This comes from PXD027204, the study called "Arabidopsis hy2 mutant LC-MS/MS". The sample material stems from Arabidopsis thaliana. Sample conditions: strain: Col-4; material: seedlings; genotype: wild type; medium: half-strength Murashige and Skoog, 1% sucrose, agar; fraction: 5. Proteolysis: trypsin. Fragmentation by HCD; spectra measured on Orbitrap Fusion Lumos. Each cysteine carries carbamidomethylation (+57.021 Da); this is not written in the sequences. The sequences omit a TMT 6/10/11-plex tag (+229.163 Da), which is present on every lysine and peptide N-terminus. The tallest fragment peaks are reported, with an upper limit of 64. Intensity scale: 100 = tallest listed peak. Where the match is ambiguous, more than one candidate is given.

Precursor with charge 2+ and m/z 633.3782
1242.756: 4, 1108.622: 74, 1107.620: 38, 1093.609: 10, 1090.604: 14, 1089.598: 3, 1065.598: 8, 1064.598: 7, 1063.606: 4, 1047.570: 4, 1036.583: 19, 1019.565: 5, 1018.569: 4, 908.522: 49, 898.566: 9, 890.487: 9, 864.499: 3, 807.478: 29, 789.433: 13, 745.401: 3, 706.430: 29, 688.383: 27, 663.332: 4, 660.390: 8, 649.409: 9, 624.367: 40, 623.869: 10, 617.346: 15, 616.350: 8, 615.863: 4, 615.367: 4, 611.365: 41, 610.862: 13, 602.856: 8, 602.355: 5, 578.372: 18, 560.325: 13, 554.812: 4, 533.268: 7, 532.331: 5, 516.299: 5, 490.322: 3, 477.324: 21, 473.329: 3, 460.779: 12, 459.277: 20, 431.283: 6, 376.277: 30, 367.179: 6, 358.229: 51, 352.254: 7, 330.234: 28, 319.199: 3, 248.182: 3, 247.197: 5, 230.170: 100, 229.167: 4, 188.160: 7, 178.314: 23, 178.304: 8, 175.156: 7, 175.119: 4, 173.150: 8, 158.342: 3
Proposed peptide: QTTGATTK
Confidence: confident
Runners-up: -
Mods: only the fixed ones
Theoretical neutral mass: 1264.7393 Da
Error: +2.0 ppm
Intensity explained: 55%
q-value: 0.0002
Residues the ladder does not order: none
Fragment matches: 376.277 = y1, 477.324 = y2, 578.372 = y3, 649.409 = y4, 706.430 = y5, 807.478 = y6, 908.522 = y7, 358.229 = b1, 459.277 = b2, 560.325 = b3, 617.346 = b4, 688.383 = b5, 789.433 = b6, 890.487 = b7, 330.234 = a1, 431.283 = a2, 532.331 = a3, 660.390 = a5, 624.367 = precursor-H2O(2+), 230.170 = tag ion